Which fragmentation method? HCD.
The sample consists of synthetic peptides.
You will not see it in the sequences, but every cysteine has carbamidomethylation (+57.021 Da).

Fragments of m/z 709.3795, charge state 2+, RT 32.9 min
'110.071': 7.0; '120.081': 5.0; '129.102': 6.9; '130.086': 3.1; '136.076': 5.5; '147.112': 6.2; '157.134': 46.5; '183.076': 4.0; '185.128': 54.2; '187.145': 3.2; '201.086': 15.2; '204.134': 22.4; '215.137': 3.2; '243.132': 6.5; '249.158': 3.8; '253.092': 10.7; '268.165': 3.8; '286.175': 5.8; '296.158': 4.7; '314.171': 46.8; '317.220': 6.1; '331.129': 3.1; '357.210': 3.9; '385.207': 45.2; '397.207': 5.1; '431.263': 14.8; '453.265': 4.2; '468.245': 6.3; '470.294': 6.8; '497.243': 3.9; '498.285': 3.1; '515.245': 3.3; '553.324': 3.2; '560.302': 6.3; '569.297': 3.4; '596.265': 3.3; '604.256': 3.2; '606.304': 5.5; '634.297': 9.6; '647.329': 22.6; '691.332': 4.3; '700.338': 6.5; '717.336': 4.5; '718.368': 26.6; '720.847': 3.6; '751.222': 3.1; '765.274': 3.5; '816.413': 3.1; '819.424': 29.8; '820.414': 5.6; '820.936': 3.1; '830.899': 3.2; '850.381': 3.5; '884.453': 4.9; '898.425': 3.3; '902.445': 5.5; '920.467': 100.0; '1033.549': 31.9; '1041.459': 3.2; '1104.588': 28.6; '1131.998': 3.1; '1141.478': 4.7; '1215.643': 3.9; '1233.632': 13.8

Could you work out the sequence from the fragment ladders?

Precursor m/z = 709.3795, charge = 2+, neutral mass = 1416.744 Da.

y series read C-terminus first; origin at water plus a proton (19.018):
y1 147.112: +128.094 = K
y2 204.134: +57.022 = G
y3 317.220: +113.086 = L/I
y4 431.263: +114.043 = N
y5 560.302: +129.039 = E
y6 647.329: +87.027 = S
y7 718.368: +71.039 = A
y8 819.424: +101.056 = T
y9 920.467: +101.043 = T
y10 1033.549: +113.082 = L/I
y11 1104.588: +71.039 = A
y12 1233.632: +129.044 = E
Delta mass, final y ion to intact peptide (MH+): 184.12 = a gap consistent with A + L/I

The b series is read from the N-terminus and starts from a proton (1.007):
b2 185.128: +184.121 = a gap consistent with A + L/I
b3 314.171: +129.043 = E
b4 385.207: +71.036 = A
b5 498.285: +113.078 = L/I

Sequence with mass gaps: (184.121 Da)EALTTASENLGK. I and L are not distinguished.

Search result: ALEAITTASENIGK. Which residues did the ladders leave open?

184.121: AL, 184.121 by calculation
Total: 1416.746 Da calculated, 1416.744 Da from the precursor.

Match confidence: very strong
Annotated peaks:
ion	m/z
y9	920.467
b2	185.128
b3	314.171
a2	157.134
b4	385.207
y10	1033.549
y8	819.424
y11	1104.588
y7	718.368
y6	647.329
y2	204.134
internal-EA	201.086
y4	431.263
y12	1233.632
y1-H2O	129.102
a5	470.294
internal-LE	243.132
y5	560.302
y1	147.112
y3	317.220
a3	286.175
y9-H2O	902.445
b3-H2O	296.158
internal-EA-H2O	183.076
a4	357.210
internal-IT-CO	187.145
internal-IT	215.137
b5	498.285
y1-NH3	130.086